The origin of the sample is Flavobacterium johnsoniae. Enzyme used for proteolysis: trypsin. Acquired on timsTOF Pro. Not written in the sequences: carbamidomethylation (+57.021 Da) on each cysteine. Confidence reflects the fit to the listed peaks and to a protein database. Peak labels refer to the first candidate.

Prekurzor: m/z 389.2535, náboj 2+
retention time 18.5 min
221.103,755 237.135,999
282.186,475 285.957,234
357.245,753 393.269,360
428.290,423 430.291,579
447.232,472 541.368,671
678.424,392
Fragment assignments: 237.135: b2 | 357.245: y3 | 541.368: y5 | 428.290: y4 | 678.424: y6
Call: VHLAPIK
Posterior probability: 99%
PTMs: none
Molecular formula: C37H64N10O8
Theoretical neutral mass: 776.4909 Da
Error: +2.0 ppm
Protein's organism: Flavobacterium johnsoniae
Precursor neutral mass: 776.492 Da
Residues the ladder does not order: P5-K7